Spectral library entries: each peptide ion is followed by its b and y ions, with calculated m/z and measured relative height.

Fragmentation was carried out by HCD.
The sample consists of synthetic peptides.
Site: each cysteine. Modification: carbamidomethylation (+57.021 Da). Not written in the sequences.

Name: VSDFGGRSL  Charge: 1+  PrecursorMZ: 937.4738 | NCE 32
219.13	3	y2
302.13	9	b3
449.20	2	b4
489.28	4	y5
506.22	4	b5
636.35	100	y6
719.35	15	b7
751.37	5	y7
806.38	7	b8

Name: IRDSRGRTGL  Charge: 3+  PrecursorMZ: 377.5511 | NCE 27
132.10	13	y1
373.72	100	y7^2
385.22	49	b3
431.23	38	y8^2
503.29	18	y5
509.28	15	y9^2

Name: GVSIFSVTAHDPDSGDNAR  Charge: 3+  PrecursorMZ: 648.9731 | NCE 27
157.10	11	b2
175.12	1	y1
244.13	10	b3
357.21	3	b4
360.20	3	y3
416.18	2	y8^2
532.25	1	y5
542.23	8	y10^2
577.74	5	y11^2
619.28	7	y6
628.27	13	y12^2
677.80	12	y13^2
721.32	41	y14^2
794.85	100	y15^2
831.36	20	y8
851.40	14	y16^2
885.90	4	b18^2
894.91	54	y17^2
946.39	8	y9
1083.44	7	y10
1154.48	3	y11
1255.53	3	y12

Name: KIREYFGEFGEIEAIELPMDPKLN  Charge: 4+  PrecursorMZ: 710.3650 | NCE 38
133.06	100	y1
242.19	11	b2
374.24	10	y3
407.71	32	y7^2
471.29	90	y4
585.80	12	b9^2
586.32	14	y5
614.31	14	b10^2
678.83	93	b11^2
717.36	13	y6
735.37	36	b12^2
799.90	49	b13^2
814.41	58	y7
835.41	42	b14^2
927.50	10	y8
1023.53	26	b8
1170.59	10	b9
1356.66	14	b11

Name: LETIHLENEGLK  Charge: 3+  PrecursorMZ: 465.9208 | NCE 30
147.11	90	y1
243.13	28	b2
260.20	64	y2
317.22	8	y3
470.25	100	y8^2
526.79	8	y9^2
560.30	13	y5
577.31	58	y10^2
594.32	7	b5
641.84	64	y11^2
689.35	19	y6
802.43	35	y7
939.49	23	y8

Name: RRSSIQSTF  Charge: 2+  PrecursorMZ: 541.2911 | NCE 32
166.09	75	y1
244.14	5	b4^2
267.13	71	y2
300.68	10	b5^2
313.21	15	b2
354.17	11	y3
364.71	73	b6^2
408.23	63	b7^2
458.75	100	b8^2
482.22	8	y4
600.36	17	b5
728.42	11	b6
925.47	9	y8

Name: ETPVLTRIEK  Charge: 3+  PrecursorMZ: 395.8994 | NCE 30
147.11	15	y1
231.10	8	b2
276.16	1	y2
323.70	13	y5^2
380.24	58	y6^2
389.24	1	y3
429.77	39	y7^2
478.30	56	y8^2
545.34	5	y4
646.39	40	y5
759.47	100	y6
858.54	34	y7

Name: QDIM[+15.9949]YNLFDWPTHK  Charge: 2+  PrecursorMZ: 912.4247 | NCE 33
147.11	24	y1
244.09	45	b2
284.17	43	y2
357.18	37	b3
385.22	16	y3
482.27	100	y4
504.21	13	b4
668.35	75	y5
783.38	27	y6
839.37	7	b13^2
930.45	34	y7
1043.53	19	y8
1157.57	30	y9
1320.64	30	y10
1467.67	7	y11

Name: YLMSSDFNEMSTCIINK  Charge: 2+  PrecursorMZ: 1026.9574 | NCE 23
147.11	9	y1
261.16	64	y2
277.15	100	b2
374.24	68	y3
408.20	34	b3
487.32	19	y4
495.23	31	b4
647.35	35	y5
697.29	15	b6
748.40	16	y6
823.36	17	y14^2
835.43	79	y7
888.88	93	y15^2
945.43	15	y16^2
958.40	10	b8
966.47	17	y8
1087.44	33	b9
1095.52	32	y9
1209.56	44	y10
1356.63	33	y11
1471.66	13	y12
1558.69	14	y13
1645.72	35	y14

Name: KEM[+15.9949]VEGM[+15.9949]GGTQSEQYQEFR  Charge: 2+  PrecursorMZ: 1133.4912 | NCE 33
175.12	64	y1
258.14	24	b2
322.19	100	y2
405.18	29	b3
451.23	37	y3
504.25	16	b4
579.29	39	y4
633.29	13	b5
742.35	43	y5
870.41	52	y6
999.45	30	y7
1086.49	50	y8